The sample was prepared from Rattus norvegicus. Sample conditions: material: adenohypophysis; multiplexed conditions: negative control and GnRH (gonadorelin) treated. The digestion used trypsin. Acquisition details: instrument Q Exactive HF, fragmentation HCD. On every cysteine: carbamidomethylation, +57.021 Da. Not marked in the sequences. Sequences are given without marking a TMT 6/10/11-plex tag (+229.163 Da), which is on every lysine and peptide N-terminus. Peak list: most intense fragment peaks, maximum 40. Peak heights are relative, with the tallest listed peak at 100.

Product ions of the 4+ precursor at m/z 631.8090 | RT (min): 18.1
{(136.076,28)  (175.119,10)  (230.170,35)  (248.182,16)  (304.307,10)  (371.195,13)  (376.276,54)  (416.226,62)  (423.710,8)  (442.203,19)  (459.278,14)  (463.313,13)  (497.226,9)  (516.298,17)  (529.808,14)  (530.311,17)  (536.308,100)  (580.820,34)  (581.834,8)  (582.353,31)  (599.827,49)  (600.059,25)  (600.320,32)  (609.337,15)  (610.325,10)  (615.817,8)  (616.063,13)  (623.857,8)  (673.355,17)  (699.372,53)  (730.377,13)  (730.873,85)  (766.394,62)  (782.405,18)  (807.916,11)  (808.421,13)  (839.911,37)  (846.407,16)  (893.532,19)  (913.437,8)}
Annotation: 136.076: imm(Y); 230.170: tag ion; 376.276: y1; 423.710: y4^2+; 459.278: b4^2+; 497.226: y5^2+; 516.298: b5^2+; 536.308: y2; 580.820: b6^2+; 600.320: b7-H2O^2+; 609.337: b7^2+; 673.355: b8^2+; 699.372: y3; 730.873: b9^2+; 766.394: b10^2+; 782.405: y4-CH4SO; 839.911: b11^2+; 846.407: y4; 913.437: b12^2+
ID: SENKNEGQDAM(+15.99)M(+15.99)YCK
Assignment confidence: 99%
Mods: oxidation on M11 and oxidation on M12
Chemical formula: C95[13C]12H173N24[15N]3O36S3
Calculated mass: 2523.2012 Da
Error: +2.2 ppm
Explained intensity: 63%
Cleavages seen: 11 of 14
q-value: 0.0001
Organism: Rattus norvegicus